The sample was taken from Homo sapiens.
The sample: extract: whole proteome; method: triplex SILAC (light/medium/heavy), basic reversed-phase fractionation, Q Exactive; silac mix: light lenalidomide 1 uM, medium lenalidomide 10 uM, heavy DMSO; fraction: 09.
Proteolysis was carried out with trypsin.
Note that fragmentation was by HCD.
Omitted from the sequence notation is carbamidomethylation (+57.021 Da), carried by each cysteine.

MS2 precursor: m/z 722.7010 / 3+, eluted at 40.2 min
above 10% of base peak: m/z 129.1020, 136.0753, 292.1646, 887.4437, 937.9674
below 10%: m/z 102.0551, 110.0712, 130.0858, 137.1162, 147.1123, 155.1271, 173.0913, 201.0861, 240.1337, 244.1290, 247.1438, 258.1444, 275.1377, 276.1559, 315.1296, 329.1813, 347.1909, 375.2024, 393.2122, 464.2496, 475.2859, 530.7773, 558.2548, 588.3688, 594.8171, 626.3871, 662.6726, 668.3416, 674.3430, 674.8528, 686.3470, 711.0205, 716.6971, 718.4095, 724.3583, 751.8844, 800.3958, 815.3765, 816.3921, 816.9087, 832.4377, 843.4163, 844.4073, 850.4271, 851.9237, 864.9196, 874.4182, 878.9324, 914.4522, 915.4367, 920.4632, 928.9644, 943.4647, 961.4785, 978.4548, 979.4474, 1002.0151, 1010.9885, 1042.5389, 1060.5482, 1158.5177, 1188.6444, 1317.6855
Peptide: YKTAAENAEKVEDELKAEK
Probability: 99%
PTMs: none | Error: -1.9 ppm | Intensity explained: 82% | Organism: Homo sapiens | Observed mass: 2165.081 Da
Peak annotations: imm(E) (102.06), y1-H2O (129.10), y1-NH3 (130.09), imm(Y) (136.08), y1 (147.11), int(TA) (173.09), int(AE) (201.09), int(TAA) (244.13), y2-H2O (258.14), b2-NH3 (275.14), y2 (276.16), b2 (292.16), int(AEN) (315.13), y3-H2O (329.18), y3 (347.19), b3-H2O (375.20), b3 (393.21), b4 (464.25), y4 (475.29), y9 2+ (530.78), y5 (588.37), y18 3+ (668.34), y12-NH3 2+ (686.35), parent-H2O 3+ (716.70), y13 2+ (751.88), y7 (832.44), y15-NH3 2+ (843.42), y15 2+ (851.92), y16-NH3 2+ (878.93), y16 2+ (887.44), y17-H2O 2+ (928.96), y17 2+ (937.97), y8-H2O (943.46), y8 (961.48), b9 (978.45), y18 2+ (1002.02), y9-H2O (1042.54), y9 (1060.55), y10 (1188.64), y11 (1317.69)